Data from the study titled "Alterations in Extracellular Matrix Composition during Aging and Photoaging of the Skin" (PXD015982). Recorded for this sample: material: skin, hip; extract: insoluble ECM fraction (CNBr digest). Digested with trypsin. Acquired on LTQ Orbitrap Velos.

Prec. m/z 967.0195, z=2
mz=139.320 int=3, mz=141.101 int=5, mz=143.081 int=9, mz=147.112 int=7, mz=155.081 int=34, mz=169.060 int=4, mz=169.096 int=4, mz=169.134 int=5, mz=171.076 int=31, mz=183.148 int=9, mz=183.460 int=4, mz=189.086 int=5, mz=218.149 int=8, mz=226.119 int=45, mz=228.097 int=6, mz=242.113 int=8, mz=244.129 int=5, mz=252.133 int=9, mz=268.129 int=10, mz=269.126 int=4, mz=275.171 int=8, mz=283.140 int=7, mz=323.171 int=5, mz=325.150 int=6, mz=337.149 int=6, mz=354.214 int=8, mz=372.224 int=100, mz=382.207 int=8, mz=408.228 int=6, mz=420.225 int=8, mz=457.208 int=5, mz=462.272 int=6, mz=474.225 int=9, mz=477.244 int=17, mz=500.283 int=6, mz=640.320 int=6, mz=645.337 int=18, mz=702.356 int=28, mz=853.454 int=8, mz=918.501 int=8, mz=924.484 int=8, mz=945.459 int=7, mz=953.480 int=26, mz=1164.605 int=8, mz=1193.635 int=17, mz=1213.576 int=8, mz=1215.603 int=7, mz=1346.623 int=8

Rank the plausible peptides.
{"PPGPAGPAGPPGPIGNVGAPGAK": "confident"}

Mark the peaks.
147.11 is y1 +K, 218.15 is y2 +A, 275.17 is y3 +G, 372.22 is y4 +P, 500.28 is y6 +GA, 918.50 is y22^2+, 252.13 is b3 +PPG, 420.23 is b5 +PA, 477.24 is b6 +G, 645.34 is b8 +PA, 702.36 is b9 +G, 953.48 is b12 +PPG, 354.21 is y4-H2O, 141.10 is int PA-CO, 155.08 is int PG, 169.10 is int PA, 226.12 is int GPA, 283.14 is int GPAG, 323.17 is int PGPA, 382.21 is int PIGN, 462.27 is int PPGPI